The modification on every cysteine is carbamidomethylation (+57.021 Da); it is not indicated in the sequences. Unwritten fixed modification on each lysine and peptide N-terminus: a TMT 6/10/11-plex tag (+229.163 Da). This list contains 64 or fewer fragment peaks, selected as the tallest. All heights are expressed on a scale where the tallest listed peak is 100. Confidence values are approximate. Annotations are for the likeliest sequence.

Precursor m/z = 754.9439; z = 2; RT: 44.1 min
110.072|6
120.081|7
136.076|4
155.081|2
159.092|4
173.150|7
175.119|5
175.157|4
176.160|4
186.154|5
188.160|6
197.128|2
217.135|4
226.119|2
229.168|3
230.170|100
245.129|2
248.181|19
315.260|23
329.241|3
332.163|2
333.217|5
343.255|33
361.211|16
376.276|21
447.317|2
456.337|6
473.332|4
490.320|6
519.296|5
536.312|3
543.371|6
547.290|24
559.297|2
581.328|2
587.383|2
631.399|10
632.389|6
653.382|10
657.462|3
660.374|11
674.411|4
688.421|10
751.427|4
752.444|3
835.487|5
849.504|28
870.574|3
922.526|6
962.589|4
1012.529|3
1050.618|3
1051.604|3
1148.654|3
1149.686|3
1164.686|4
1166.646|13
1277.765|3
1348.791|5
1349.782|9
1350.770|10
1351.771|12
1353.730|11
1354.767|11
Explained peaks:
| m/z | ion |
|---|---|
| 376.276 | y1 +K |
| 490.320 | y3 +GG |
| 653.382 | y4 +Y |
| 752.444 | y5 +V |
| 849.504 | y6 +P |
| 962.589 | y7 +I |
| 361.211 | b1 +M |
| 547.290 | b2 +W |
| 660.374 | b3 +I |
| 333.217 | a1 |
| 519.296 | a2 |
| 136.076 | imm Y |
| 159.092 | imm W |
| 230.170 | cleaved tag |
Putative IDs:
1) MWIPVYGGK [strong]
Mods: only the fixed ones
Monoisotopic mass: 1507.8627 Da
Matched intensity: 44%
Cleavages seen: 7 of 8
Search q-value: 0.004
Source protein: Collagen alpha-1(XIV) chain (COL14A1, Q05707)
Residues: 657-665
Species: Homo sapiens
Precursor neutral mass: 1507.873 Da
Order not shown by the fragments: none

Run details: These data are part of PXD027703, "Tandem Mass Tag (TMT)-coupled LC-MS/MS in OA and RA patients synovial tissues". Origin (species): Homo sapiens. Sample details: run type: fraction series; material: synovial tissue; mixed groups: rheumatoid arthritis pools and osteoarthritis pools; extract: high pH reversed-phase peptide fraction. For digestion, trypsin was used. These are HCD spectra acquired on Q Exactive.